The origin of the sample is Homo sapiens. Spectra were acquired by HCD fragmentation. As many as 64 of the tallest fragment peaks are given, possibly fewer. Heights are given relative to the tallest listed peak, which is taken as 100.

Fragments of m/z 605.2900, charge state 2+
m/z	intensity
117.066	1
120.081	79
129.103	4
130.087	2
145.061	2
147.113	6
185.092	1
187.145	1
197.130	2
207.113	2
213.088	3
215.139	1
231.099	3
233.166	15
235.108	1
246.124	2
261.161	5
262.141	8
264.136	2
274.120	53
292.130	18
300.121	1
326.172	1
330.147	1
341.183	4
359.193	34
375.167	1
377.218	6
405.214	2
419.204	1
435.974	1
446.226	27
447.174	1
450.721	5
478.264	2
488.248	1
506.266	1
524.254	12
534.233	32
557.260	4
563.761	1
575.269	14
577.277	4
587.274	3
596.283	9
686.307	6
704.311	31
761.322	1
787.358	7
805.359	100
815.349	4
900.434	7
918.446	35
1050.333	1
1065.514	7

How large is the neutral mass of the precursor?
1208.565 Da, where the mass equals 2 times (m/z − 1.00728).

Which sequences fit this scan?
GSFLTEESPDK, very high

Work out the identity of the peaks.
a2	117.066
immonium F	120.081
y1-H2O	129.103
y1-NH3	130.087
b2	145.061
y1	147.113
internal SP	185.092
internal LT-CO	187.145
internal LT-H2O	197.130
internal SF-CO	207.113
internal PD	213.088
internal LT	215.139
internal TE	231.099
internal FL-CO	233.166
internal SF	235.108
internal FL	261.161
y2	262.141
a3	264.136
b3-H2O	274.120
b3	292.130
internal SPD	300.121
y3-H2O	341.183
y3	359.193
a4	377.218
b4	405.214
y4	446.226
internal TEES	447.174
y8-H2O^2	450.721
a5	478.264
b5-H2O	488.248
b5	506.266
y9-H2O^2	524.254
y5-H2O	557.260
y5	575.269
precursor-H2O^2	596.283
y6-H2O	686.307
y6	704.311
y7	805.359
y8-H2O	900.434
y8	918.446
y9	1065.514

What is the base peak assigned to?
At m/z 805.359 the ion is y7, which denotes the last 7 residues (TEESPDK), charge 1+.

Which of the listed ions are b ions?
b2, b3, b4 and b5.

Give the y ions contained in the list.
y1, y2, y3, y4, y5, y6, y7, y8 and y9.